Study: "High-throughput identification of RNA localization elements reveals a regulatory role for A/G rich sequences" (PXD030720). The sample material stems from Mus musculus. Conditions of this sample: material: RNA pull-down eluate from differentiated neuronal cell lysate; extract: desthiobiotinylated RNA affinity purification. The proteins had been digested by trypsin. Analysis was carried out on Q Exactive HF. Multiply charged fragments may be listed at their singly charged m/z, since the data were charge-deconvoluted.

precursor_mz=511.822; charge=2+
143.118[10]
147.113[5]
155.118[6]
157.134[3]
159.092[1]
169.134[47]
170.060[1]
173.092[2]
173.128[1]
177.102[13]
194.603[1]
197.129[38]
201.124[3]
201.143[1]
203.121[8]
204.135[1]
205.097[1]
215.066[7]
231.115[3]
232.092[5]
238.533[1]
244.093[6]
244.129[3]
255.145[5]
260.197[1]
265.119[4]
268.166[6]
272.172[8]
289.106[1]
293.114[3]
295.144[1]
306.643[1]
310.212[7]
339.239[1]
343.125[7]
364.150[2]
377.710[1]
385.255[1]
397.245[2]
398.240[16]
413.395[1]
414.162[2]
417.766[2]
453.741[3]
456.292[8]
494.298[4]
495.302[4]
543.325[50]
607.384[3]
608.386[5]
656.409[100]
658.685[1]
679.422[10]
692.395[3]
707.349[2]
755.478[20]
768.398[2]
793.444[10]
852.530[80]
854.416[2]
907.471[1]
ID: GLPVLSALPR (prob. 0.99)
Mods: none; Molecular formula: C47H83N13O12; Cleavages seen: 7 of 9; Organism: Mus musculus; Neutral mass: 1021.629 Da
Assignments: 272.172 [y2 +PR] | 385.255 [y3 +L] | 456.292 [y4 +A] | 543.325 [y5 +S] | 656.409 [y6 +L] | 755.478 [y7 +V] | 852.530 [y8 +P] | 268.166 [b3 +GLP] | 255.145 [y2-17] | 417.766 [y8-18(2+)] | 143.118 [a2] | 169.134 [PV-28 internal] | 173.128 [LS-28 internal] | 197.129 [PV internal] | 201.124 [LS internal] | 310.212 [LPV internal] | 397.245 [PVLS internal]